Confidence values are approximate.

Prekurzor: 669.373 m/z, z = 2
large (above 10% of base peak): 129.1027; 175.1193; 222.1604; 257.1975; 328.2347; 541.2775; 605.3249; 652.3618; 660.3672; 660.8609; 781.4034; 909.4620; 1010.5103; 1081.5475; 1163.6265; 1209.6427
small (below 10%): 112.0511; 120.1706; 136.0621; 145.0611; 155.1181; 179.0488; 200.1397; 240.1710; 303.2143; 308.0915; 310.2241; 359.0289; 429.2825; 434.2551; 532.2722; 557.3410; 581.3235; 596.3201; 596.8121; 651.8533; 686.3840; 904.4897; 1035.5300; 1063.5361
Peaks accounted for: y1 = 175.1193 | int. KA = 200.1397 | b2-17 = 240.1710 | b2 = 257.1975 | y2 = 303.2143 | b3-18 = 310.2241 | b3 = 328.2347 | b4 = 429.2825 | y3 = 434.2551 | y9-18^2+ = 532.2722 | y9^2+ = 541.2775 | b5 = 557.3410 | y4 = 581.3235 | y10-18^2+ = 596.3201 | y10-17^2+ = 596.8121 | y10^2+ = 605.3249 | y5 = 652.3618 | precursor-18^2+ = 660.3672 | precursor-17^2+ = 660.8609 | b6 = 686.3840 | y6 = 781.4034 | b8 = 904.4897 | y7 = 909.4620 | y8 = 1010.5103 | b9 = 1035.5300 | y9-18 = 1063.5361 | y9 = 1081.5475 | b10 = 1163.6265 | y10 = 1209.6427
Best hit: KKATQEAFMKR
Match probability: 99%
PTMs: none | Molecular formula: C58H100N18O16S | Monoisotopic mass: 1336.7285 Da | Share of listed intensity explained: 80% | Backbone bonds with an ion: 10 of 10 | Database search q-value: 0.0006 | From protein: Fructose-bisphosphate aldolase B (Aldob, Q91Y97) | Protein positions: 321-331 | Protein's organism: Mus musculus | Residues the ladder does not order: none

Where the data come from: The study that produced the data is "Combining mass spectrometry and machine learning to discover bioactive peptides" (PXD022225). The sample material stems from Mus musculus. Which protease was used? None; the peptides were measured undigested. Fragment ions were generated by HCD.